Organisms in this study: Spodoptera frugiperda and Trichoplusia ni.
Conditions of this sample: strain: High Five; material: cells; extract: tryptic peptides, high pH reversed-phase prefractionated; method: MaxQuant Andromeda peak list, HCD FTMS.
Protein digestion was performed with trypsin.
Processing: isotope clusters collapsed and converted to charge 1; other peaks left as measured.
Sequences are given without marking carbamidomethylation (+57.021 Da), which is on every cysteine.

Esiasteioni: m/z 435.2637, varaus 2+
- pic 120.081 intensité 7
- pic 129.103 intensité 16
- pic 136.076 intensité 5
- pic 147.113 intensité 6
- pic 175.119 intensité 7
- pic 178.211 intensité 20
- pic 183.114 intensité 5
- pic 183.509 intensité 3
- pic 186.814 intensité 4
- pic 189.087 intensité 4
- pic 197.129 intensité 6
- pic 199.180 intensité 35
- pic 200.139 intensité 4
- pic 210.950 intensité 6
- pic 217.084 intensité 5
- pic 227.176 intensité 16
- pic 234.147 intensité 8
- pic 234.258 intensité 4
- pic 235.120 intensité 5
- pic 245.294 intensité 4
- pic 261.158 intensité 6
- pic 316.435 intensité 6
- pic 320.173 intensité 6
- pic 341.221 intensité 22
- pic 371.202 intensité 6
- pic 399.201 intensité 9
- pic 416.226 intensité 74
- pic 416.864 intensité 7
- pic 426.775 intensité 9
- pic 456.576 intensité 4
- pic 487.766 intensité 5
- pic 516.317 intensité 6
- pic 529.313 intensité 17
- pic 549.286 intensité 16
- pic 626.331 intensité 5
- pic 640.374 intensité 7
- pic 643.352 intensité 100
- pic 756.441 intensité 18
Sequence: ILNIPSGR (0.55); LLNIPSGR (0.40)
Leucine and isoleucine cannot be told apart here.
Precursor neutral mass: 868.513 Da
Ion assignments (top candidate): y1 (175.12), a2 (199.18), b2 (227.18), b3 (341.22), y4-NH3 (399.20), y4 (416.23), y5 (529.31), y6-NH3 (626.33), y6 (643.35), y7 (756.44)